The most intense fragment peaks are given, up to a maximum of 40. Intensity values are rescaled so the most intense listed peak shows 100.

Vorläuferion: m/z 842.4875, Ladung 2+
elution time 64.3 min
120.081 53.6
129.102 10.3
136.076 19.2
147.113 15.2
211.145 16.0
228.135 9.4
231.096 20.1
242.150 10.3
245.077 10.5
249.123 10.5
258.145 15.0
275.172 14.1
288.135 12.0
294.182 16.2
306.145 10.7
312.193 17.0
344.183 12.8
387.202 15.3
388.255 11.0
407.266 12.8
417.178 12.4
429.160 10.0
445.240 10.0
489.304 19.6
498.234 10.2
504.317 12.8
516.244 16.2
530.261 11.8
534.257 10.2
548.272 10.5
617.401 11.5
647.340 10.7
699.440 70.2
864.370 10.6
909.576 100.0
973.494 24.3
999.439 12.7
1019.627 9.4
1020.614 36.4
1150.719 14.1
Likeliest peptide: VGFTELQPLPLTIQK
ID confidence: confident, 99%
Close rivals: -
Formula: C79H130N18O22 | Monoisotopic mass: 1682.9607 Da | Precursor error: -0.2 ppm | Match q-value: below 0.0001 | Precursor neutral mass: 1682.960 Da | Stretches of unproven order: V1-E5, P8-L9, P10-L11
Annotation: 147.113 y1, 275.172 y2, 388.255 y3, 489.304 y4, 699.440 y6, 909.576 y8, 1150.719 y10, 534.257 b5, 647.340 b6, 258.145 y2-NH3, 1019.627 y9-H2O, 1020.614 y9-NH3, 387.202 b4-H2O, 516.244 b5-H2O, 129.102 a2, 211.145 int(PL), 231.096 int(TE), 242.150 int(LQ), 249.123 int(FT), 288.135 int(GFT-H2O), 294.182 int(PLT-H2O), 306.145 int(GFT), 312.193 int(PLT), 344.183 int(TEL), 120.081 Imm-F

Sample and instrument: Digestion was done with trypsin. Frag. method: HCD.